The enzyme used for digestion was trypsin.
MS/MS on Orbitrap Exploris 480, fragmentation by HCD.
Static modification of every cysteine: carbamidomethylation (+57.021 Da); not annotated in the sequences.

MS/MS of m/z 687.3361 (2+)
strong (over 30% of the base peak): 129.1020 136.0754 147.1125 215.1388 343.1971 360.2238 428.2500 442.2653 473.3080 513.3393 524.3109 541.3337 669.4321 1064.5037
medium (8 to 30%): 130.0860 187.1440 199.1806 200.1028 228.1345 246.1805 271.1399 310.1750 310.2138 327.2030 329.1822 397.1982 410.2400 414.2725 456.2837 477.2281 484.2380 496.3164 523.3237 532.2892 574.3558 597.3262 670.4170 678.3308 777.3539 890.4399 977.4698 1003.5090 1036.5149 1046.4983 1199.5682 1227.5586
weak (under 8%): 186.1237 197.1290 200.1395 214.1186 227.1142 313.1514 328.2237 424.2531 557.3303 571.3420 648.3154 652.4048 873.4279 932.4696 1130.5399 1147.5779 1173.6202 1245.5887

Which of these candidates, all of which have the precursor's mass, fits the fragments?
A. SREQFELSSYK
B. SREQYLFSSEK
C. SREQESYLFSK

SREQFELSSYK, candidate A.

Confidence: 99%
Peak assignments: 147.1125 [y1]; 129.1020 [y1-H2O]; 136.0754 [imm Y]; 1064.5037 [b9]; 777.3539 [b6]; 310.1750 [y2]; 1227.5586 [b10]; 130.0860 [y1-NH3]; 678.3308 [prec-H2O++]; 890.4399 [b7]; 484.2380 [y4]; 977.4698 [b8]; 1199.5682 [a10]; 1046.4983 [b9-H2O]; 597.3262 [y5]; 227.1142 [b2-NH3]; 873.4279 [y7]; 648.3154 [b5]; 1130.5399 [y9]